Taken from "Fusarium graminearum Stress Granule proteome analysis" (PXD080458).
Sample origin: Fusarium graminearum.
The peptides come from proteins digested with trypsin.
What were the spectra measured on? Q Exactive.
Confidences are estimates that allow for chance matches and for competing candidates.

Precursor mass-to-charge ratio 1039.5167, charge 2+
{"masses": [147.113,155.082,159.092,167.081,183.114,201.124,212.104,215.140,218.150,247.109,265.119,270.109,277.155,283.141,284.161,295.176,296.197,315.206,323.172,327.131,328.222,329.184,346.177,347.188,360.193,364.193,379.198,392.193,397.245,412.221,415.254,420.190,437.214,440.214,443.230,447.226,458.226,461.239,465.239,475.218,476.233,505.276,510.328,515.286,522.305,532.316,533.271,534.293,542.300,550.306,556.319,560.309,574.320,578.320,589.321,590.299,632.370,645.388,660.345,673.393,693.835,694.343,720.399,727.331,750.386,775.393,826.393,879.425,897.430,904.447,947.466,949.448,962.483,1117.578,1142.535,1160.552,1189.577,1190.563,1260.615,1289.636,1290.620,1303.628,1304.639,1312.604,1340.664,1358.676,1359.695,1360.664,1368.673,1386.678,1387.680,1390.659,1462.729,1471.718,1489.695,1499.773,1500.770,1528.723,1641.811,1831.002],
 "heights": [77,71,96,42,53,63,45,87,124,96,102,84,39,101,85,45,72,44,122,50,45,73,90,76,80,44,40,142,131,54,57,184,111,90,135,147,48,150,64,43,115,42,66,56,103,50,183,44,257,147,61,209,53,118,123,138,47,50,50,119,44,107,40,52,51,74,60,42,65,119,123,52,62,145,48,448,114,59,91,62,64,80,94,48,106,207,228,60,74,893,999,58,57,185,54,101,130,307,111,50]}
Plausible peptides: {"PGPANLGPNAGLDEWLEEAK": "99%"}
Modified residues: none | Theoretical neutral mass: 2077.0116 Da | Protein match: Serine/threonine-protein phosphatase (FUG_LOCUS289694, A0A2H3FWP3) | Observed mass: 2077.019 Da | Residues whose order the peaks leave open: P1-G2, P3-A4, P8-N9, G11-D13
Peak annotations: y1 147.113 | y2 218.150 | y3 347.188 | y4 476.233 | y5 589.321 | y6 775.393 | y7 904.447 | y10 1189.577 | y11 1260.615 | y13 1471.718 | y14 1528.723 | y15 1641.811 | y18^2+ 962.483 | b2 155.082 | b4 323.172 | b5 437.214 | b6 550.306 | b14 1303.628 | b15 1489.695 | y2-NH3 201.124 | y3-H2O 329.184 | y4-H2O 458.226 | b5-NH3 420.190 | b6-NH3 533.271 | b7-NH3 590.299 | a4 295.176 | a6 522.305 | int(PAN) 283.141 | imm W 159.092 | b14 M+1 1304.639